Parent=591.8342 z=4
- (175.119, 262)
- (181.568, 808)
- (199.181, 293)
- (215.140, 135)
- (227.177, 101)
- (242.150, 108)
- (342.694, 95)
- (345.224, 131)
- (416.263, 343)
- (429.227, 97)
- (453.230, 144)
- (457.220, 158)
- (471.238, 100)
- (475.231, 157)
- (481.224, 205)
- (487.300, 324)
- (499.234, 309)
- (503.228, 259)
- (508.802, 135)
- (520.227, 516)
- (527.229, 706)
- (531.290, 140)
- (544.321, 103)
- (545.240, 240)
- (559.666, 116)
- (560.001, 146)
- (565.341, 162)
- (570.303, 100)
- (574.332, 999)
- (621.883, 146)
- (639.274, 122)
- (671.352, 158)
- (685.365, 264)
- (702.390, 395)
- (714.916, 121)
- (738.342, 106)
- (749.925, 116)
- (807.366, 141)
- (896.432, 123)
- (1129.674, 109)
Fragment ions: {"y(1)": 175.119, "y(2)": 345.224, "y(3)": 416.263, "y(4)": 487.300, "y(5)": 574.332, "y(6)": 702.390, "b(2)": 227.177, "b(9)²⁺": 508.802, "b(10)": 1129.674, "b(10)²⁺": 565.341, "b(11)²⁺": 621.883, "b(13)²⁺": 714.916, "y(6)-NH3": 685.365, "y(6)-H2O²⁺": 342.694, "b(14)-NH3²⁺": 749.925, "a(2)": 199.181, "int(TI)": 215.140, "int(AK[+42.0106])": 242.150}
Leading candidate: LLNK[+42.0106]GIHPTIIADSFQSAAK[+42.0106]R
Reliability: 0.60
Alternatives: none

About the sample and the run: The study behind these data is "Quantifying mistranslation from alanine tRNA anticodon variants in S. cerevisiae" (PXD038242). The sample was taken from Saccharomyces cerevisiae. The study measures how much alanine is wrongly incorporated into yeast proteins when cells express one of 57 alanine tRNAs with altered anticodons. Each strain carries a single-copy plasmid with one tRNA variant under doxycycline induction, and the proteome is analysed by LC-MS/MS to detect substitutions of the codon-specified amino acid by alanine. Peptides were generated by digestion with trypsin. Fragmentation by HCD; spectra measured on Orbitrap Eclipse.